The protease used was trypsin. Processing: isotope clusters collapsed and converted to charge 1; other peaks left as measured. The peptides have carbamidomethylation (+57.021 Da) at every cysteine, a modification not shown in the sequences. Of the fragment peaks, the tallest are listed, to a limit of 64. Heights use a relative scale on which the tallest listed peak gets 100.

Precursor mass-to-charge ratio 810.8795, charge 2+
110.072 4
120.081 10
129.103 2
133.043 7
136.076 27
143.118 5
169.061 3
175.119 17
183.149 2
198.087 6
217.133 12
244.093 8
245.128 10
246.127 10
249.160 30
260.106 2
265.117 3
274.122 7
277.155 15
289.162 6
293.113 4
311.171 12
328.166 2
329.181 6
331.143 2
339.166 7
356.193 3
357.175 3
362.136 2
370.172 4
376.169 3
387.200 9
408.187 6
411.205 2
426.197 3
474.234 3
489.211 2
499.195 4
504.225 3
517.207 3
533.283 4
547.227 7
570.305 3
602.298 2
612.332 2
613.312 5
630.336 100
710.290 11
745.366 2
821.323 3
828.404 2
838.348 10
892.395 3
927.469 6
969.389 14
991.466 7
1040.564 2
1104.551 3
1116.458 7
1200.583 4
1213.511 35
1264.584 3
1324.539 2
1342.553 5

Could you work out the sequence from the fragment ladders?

The precursor appears at m/z 810.8795 with charge 2+; its neutral mass is 1619.744 Da.

Starting from water plus a proton (19.018), the y series reads from the C-terminus:
y1 175.119: +156.101 = R
y(n) 289.162: +114.043 = tentatively N, or G + G
y(n) 533.283: +244.121 = a gap that could be F + P, or L/I + M
y(n) 630.336: +97.053 = P
y(n) 745.366: +115.030 = D
y(n) 892.395: +147.029 = M(+15.99)
y(n) 991.466: +99.071 = V
y(n) 1104.551: +113.085 = L/I
y(n) 1264.584: +160.033 = C(+57.02)
Last y ion to MH+: 356.17 = an unassigned stretch

Here is the b series, read from the N-terminus and starting from a proton (1.007):
b(n) 244.093: +243.086 = a gap that could be D + Q, or E + N, or G + W
b(n) 357.175: +113.082 = L/I
b(n) 517.207: +160.032 = C(+57.02)

Sequence with mass gaps: [243.086]LCLVM[+15.9949]DP[244.121][114.043]R. L stands for leucine or isoleucine, which have the same mass.

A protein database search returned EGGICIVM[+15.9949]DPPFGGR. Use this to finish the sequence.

243.086 Da is EGG, whose residues add up to 243.086.
244.121 Da is PF, whose residues add up to 244.121.
114.043 Da is GG, whose residues add up to 114.043.
The whole peptide comes to 1619.744 Da, against 1619.744 measured.

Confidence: 0.99
Assignments:
m/z 175.119: y1
m/z 289.162: y3
m/z 533.283: y5
m/z 630.336: y6
m/z 745.366: y7
m/z 892.395: y8
m/z 991.466: y9
m/z 1104.551: y10
m/z 1264.584: y11
m/z 244.093: b3
m/z 357.175: b4
m/z 517.207: b5
m/z 613.312: y6-NH3
m/z 828.404: y8-CH4SO
m/z 927.469: y9-CH4SO
m/z 1200.583: y11-CH4SO
m/z 169.061: b2-H2O
m/z 339.166: b4-H2O
m/z 499.195: b5-H2O
m/z 329.181: a4
m/z 489.211: a5
m/z 331.143: int GIC
m/z 362.136: int VM[+15.9949]D
m/z 120.081: immonium F
m/z 133.043: immonium C(cam)